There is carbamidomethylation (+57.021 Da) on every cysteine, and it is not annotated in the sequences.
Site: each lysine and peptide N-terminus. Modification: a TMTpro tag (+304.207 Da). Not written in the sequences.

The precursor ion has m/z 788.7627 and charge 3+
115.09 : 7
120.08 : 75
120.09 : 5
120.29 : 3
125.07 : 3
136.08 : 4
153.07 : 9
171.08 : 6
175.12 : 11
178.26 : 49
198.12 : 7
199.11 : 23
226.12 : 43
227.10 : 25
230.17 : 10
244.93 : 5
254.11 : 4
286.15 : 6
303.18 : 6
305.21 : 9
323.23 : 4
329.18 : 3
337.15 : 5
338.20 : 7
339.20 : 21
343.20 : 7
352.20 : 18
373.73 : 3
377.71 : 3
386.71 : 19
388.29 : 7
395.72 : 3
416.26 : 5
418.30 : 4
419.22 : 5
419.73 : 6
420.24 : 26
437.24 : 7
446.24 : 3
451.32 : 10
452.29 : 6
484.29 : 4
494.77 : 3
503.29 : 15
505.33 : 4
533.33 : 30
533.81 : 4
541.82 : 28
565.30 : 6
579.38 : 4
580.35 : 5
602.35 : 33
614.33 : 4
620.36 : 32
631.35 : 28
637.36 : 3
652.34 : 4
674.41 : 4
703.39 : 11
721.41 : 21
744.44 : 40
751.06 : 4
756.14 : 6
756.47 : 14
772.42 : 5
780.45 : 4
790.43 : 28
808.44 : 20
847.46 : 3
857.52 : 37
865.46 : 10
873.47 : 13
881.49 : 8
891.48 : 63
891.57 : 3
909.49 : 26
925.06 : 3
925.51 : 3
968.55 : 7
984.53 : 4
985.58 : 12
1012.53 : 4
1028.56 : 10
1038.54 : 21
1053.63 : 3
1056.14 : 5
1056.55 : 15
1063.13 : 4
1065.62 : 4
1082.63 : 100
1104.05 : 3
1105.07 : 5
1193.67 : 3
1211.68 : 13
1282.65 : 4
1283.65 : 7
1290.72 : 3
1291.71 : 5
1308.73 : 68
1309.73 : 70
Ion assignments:
mz,ion
175.12,y1
303.18,y2
416.26,y3
503.29,y4
631.35,y5
744.44,y6
857.52,y7
985.58,y8
1082.63,y9
541.82,y9^2
1211.68,y10
1308.73,y11
420.24,b1
533.33,b2
620.36,b3
721.41,b4
808.44,b5
909.49,b6
1056.55,b7
1282.65,b9
286.15,y2-17
614.33,y5-17
968.55,y8-17
484.29,y8-18^2
1065.62,y9-17
1193.67,y10-18
1290.72,y11-18
1291.71,y11-17
602.35,b3-18
703.39,b4-18
790.43,b5-18
891.48,b6-18
1038.54,b7-18
505.33,a2
780.45,a5
881.49,a6
1028.56,a7
198.12,int PQ-28
199.11,int PE-28
226.12,int PQ
227.10,int PE
329.18,int LQS
339.20,int PQL
452.29,int PQLL
565.30,int PEPQL
580.35,int PQLLQ
120.08,imm F
305.21,intact tag
1309.73,y11 iso1
Peptide: DLSTSTFPEPQLLQSIQR - 0.99
Calculated mass: 2363.2657 Da
Precursor mass error: +0.2 ppm
Share of listed intensity explained: 76%
Backbone bonds with an ion: 17 of 17
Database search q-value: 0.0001
Measured neutral mass: 2363.266 Da
Residues whose order the peaks leave open: none

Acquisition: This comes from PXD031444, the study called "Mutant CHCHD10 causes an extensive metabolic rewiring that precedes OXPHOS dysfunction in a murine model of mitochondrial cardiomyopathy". The sample material stems from Mus musculus. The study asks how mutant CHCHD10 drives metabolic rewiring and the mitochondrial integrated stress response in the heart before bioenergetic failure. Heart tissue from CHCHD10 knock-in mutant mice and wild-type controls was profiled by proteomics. Enzyme used for proteolysis: trypsin. Instrument and fragmentation method: Orbitrap Fusion Lumos, HCD.